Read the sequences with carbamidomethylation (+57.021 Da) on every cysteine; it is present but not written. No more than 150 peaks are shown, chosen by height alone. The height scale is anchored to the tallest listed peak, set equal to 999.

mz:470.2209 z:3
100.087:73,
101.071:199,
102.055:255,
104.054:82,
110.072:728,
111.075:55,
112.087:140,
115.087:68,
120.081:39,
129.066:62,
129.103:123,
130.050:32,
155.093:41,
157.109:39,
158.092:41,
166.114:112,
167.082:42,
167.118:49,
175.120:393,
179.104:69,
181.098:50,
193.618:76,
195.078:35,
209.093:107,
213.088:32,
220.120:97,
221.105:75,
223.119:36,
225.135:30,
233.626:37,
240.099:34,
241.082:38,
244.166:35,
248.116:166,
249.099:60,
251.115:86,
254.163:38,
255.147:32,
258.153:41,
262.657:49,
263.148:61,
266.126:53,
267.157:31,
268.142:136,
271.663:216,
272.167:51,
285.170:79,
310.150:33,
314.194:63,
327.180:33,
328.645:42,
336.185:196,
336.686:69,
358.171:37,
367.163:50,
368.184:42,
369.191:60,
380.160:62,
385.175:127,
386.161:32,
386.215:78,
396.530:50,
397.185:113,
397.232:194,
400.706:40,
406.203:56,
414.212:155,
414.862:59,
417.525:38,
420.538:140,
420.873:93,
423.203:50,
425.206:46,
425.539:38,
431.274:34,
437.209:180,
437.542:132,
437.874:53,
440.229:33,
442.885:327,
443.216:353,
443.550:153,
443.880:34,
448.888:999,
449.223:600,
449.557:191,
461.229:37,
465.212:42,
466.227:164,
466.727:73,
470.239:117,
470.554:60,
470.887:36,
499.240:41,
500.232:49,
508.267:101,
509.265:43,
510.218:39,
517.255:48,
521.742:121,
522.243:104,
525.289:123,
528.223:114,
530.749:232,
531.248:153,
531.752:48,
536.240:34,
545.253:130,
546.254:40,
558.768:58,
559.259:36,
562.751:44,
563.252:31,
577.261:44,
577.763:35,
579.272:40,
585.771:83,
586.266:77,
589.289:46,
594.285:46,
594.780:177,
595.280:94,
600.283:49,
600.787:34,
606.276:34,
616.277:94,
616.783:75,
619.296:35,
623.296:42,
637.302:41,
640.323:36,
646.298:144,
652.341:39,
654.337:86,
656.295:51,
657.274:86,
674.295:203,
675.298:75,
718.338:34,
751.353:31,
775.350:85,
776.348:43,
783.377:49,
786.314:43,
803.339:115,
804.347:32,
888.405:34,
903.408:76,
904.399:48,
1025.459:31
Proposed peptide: QREMEEQM[Oxidation]RR
P(correct): 0.99
Calculated monoisotopic mass: 1407.6347 Da
Mass error: +4.4 ppm
Matched intensity: 42%
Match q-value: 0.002
Source protein: Splicing factor, proline- and glutamine-rich (SFPQ, P23246)
Taxon: Homo sapiens
Residues the ladder does not order: Q1-R2, Q7-M8
Fragment ions: p-CH4SO+++ = 448.888; p-CH4SO+++ isotope = 449.223; y1 = 175.120; immonium E = 102.055; y8-CH4SO++ = 530.749; b5 = 674.295; a1 = 101.071; y5-CH4SO++ = 336.185; p-CH4SO+++ 2nd isotope = 449.557; b3 = 414.212; y8-CH4SO++ isotope = 531.248; a5 = 646.298; immonium R-NH3 = 112.087; b2-NH3 = 268.142; b4 = 545.253; b6 = 803.339; b4-NH3 = 528.223; b3-NH3 = 397.185; y2++ = 166.114; b5-NH3 = 657.274; a6 = 775.350; immonium M = 104.054; b2 = 285.170; a3 = 386.215; b5 isotope = 675.298; y5-CH4SO++ isotope = 336.686; y2-NH3 = 314.194; a4 = 517.255; y8-CH4SO++ 2nd isotope = 531.752; y4-NH3 = 589.289; y8++ = 562.751; a6 isotope = 776.348; b6-NH3 = 786.314; b5-H2O++ = 328.645; y5++ = 368.184; y1-NH3 = 158.092; b4 isotope = 546.254; y1-H2O = 157.109; y3-NH3 = 461.229; y5-NH3 = 718.338; b6 isotope = 804.347; y8++ isotope = 563.252; b2-H2O = 267.157

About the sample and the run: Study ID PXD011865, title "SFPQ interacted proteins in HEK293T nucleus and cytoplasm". Sampled organism(s): Homo sapiens. Sample conditions: strain: HEK293T; material: nuclear fraction; extract: anti-SFPQ immunoprecipitation. Proteins were proteolysed with trypsin. MS/MS on LTQ Orbitrap Elite, fragmentation by HCD.